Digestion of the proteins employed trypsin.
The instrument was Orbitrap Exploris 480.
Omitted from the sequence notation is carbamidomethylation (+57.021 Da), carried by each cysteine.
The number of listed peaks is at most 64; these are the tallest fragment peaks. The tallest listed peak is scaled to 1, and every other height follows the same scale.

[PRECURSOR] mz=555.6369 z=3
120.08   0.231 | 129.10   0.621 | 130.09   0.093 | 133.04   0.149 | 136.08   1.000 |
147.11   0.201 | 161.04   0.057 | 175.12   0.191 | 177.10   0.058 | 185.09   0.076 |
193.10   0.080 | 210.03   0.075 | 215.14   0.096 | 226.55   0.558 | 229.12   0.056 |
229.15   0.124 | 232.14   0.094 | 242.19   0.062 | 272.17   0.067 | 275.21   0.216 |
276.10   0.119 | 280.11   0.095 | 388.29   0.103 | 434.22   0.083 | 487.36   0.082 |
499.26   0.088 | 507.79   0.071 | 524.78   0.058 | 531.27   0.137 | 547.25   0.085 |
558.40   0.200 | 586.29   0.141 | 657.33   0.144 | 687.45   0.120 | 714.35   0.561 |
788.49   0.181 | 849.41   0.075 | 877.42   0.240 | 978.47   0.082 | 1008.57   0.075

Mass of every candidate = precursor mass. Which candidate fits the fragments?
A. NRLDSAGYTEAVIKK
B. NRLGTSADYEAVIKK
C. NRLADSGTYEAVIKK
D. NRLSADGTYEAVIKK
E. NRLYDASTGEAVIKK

A, NRLDSAGYTEAVIKK. Ion matches (b and y): 14 for A, 7 for B, 10 for C, 10 for D and 7 for E.

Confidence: firm, 99%
Peak annotations:
  147.11 y1
  275.21 y2
  388.29 y3
  487.36 y4
  558.40 y5
  687.45 y6
  788.49 y7
  1008.57 y9
  499.26 b4
  586.29 b5
  657.33 b6
  714.35 b7
  877.42 b8
  978.47 b9
  129.10 y1-H2O
  130.09 y1-NH3
  229.12 internal LD
  136.08 immonium Y